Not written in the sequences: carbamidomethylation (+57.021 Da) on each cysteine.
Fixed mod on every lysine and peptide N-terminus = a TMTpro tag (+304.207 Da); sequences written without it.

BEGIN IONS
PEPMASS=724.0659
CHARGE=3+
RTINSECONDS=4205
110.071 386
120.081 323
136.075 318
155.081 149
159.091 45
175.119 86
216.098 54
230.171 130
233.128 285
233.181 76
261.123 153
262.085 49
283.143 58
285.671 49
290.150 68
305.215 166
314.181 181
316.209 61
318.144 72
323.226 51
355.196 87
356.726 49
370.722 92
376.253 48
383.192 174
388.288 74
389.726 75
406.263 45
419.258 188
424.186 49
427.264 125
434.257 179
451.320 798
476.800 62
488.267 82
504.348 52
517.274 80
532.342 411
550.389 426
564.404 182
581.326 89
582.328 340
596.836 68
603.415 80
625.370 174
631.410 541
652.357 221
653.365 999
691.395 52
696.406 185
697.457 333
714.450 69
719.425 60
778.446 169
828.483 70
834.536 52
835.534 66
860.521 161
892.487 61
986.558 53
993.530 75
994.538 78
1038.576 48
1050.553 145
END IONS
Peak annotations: 451.32 [y1 +K] | 550.39 [y2 +V] | 697.46 [y3 +F] | 860.52 [y4 +Y] | 419.26 [b1 +N] | 532.34 [b2 +L] | 631.41 [b3 +V] | 778.45 [b4 +M(ox)] | 892.49 [b5 +N] | 993.53 [b6 +T] | 1050.55 [b7 +G] | 714.45 [b4-64] | 986.56 [b7-64] | 504.35 [a2] | 603.42 [a3] | 318.14 [internal GPY] | 424.19 [internal PYY] | 120.08 [imm(F)] | 136.08 [imm(Y)] | 305.22 [intact tag] | 994.54 [b6 13C]
Likeliest peptide: NLVM(ox)NTGPYYFVK - 99%
Modified residues: oxidation on M4; Elemental formula: C89[13C]14H158N18[15N]4O26S; Calculated monoisotopic mass: 2169.1789 Da; Matched intensity: 45%; Bond coverage: 11 of 12; Taxon: Homo sapiens; Order not fixed by the main ion series: P8-Y9

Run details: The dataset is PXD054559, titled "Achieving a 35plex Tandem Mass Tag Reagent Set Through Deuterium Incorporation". The sample under study is from Homo sapiens. Digest: trypsin. Frag. method: HCD.